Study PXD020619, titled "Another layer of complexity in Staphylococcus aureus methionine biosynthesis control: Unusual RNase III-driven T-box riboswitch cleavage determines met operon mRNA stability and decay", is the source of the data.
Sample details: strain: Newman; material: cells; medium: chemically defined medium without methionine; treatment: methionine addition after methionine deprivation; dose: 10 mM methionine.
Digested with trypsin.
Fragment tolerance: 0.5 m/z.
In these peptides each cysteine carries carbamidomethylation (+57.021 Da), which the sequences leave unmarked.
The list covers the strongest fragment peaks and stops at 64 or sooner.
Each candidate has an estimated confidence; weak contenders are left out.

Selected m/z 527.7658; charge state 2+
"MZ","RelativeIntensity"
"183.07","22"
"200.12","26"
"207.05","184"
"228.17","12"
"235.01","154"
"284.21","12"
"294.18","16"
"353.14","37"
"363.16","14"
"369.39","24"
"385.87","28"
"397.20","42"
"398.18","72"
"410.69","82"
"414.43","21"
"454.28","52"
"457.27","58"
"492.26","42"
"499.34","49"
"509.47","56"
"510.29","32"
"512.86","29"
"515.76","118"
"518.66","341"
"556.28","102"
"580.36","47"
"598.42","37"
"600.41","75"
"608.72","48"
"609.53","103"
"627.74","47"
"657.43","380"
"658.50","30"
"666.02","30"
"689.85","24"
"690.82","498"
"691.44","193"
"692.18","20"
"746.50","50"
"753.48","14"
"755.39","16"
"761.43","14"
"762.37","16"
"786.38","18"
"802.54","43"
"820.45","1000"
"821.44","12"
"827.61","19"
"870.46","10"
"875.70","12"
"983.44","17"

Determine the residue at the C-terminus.
Lysine [K].

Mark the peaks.
294.18 -> y2 +FK; 457.27 -> y3 +Y; 556.28 -> y4 +V; 657.43 -> y5 +T; 820.45 -> y6 +Y; 410.69 -> y6++; 492.26 -> y7++ +Y; 235.01 -> b2 +AY; 398.18 -> b3 +Y; 499.34 -> b4 +T; 598.42 -> b5 +V; 802.54 -> y6-H2O; 580.36 -> b5-H2O; 207.05 -> a2; 518.66 -> prec-H2O++; 658.50 -> y5 isotope; 821.44 -> y6 isotope

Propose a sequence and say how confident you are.
- AYYTVYFK (prob. 99%)

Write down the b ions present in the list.
b2, b3, b4 and b5.

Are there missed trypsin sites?
There are none.